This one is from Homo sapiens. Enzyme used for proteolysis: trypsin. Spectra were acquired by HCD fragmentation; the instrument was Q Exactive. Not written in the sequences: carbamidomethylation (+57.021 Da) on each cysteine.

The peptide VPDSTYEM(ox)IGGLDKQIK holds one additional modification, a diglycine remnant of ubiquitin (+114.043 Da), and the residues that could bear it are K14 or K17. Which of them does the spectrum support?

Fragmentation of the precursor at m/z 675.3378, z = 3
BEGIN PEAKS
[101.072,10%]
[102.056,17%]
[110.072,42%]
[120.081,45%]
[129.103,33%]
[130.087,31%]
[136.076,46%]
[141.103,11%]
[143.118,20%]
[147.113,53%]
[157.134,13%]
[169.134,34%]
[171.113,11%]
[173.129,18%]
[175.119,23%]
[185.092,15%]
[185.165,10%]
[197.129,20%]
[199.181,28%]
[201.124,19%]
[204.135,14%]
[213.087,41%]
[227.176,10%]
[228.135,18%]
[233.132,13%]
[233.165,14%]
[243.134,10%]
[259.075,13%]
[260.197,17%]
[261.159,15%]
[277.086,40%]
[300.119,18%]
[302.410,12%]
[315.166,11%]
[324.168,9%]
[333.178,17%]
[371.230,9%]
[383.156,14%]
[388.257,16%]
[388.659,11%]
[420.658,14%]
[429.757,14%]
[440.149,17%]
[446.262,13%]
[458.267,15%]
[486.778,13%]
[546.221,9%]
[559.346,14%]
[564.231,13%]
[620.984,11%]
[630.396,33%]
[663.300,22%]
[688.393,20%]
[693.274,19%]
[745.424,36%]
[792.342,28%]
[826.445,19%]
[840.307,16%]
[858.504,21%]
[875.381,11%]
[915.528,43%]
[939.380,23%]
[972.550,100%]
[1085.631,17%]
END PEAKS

The modification lies on K14, hence VPDSTYEM(ox)IGGLDK(gg)QIK. K14 accounts for y1 at 147.113, y2 at 260.197 and y3 at 388.257, which K17 cannot do.

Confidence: near certain, 99%
Marked peaks: 972.550 y8, 147.113 y1, 136.076 immonium Y, 915.528 y7, 213.087 internal PD, 277.086 internal EM(ox), 745.424 y5, 169.134 a2, 630.396 y4, 129.103 y1-H2O, 130.087 y1-NH3, 792.342 b7, 939.380 b8, 663.300 b6, 858.504 y6, 197.129 b2, 143.118 internal IG-CO, 693.274 internal PDSTYE, 228.135 internal IGG, 300.119 internal PDS, 102.056 immonium E, 260.197 y2, 440.149 internal YEM(ox), 1085.631 y9, 388.257 y3, 458.267 y7^2+, 185.092 internal PD-CO, 429.757 y6^2+, 259.075 internal EM(ox)-H2O, 486.778 y8^2+, 564.231 internal PDSTY, 875.381 b8-CH4SO, 171.113 internal IG, 101.072 immonium Q, 371.230 y3-NH3